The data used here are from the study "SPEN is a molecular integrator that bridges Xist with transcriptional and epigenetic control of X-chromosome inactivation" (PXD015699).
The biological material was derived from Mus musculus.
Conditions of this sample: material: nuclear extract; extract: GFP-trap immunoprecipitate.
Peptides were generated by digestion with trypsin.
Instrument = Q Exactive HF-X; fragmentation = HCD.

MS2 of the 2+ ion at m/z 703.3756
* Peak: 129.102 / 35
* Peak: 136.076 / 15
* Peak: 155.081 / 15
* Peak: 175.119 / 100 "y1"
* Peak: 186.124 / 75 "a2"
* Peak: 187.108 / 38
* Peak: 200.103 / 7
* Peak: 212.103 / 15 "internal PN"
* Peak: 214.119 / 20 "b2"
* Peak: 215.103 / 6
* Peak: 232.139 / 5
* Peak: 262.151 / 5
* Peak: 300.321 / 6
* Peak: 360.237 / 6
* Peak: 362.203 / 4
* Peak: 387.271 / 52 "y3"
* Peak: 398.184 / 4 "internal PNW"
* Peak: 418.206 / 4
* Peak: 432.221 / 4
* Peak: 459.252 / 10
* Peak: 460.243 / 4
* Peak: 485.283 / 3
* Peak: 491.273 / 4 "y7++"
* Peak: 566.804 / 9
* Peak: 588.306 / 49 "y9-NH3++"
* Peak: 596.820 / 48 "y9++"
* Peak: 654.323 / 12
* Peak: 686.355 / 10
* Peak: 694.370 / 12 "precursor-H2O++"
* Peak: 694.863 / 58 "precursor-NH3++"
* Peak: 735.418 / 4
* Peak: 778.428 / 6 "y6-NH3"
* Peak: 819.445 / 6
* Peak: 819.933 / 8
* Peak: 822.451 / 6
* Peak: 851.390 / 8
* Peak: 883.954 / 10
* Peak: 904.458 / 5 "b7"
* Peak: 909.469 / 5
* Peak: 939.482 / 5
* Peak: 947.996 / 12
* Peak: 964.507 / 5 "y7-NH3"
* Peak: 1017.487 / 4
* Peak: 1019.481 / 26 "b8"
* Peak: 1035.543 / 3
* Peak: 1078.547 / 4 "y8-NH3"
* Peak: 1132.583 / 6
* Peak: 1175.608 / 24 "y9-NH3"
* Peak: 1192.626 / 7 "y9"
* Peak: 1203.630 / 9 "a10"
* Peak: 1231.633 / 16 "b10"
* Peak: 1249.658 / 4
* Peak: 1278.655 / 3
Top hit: NVPNWHRDLVR
Confidence in the match: very strong
Alternative assignments: none in contention
Explained intensity: 66%
Backbone bonds with an ion: 5 of 10
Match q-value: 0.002
Observed mass: 1404.737 Da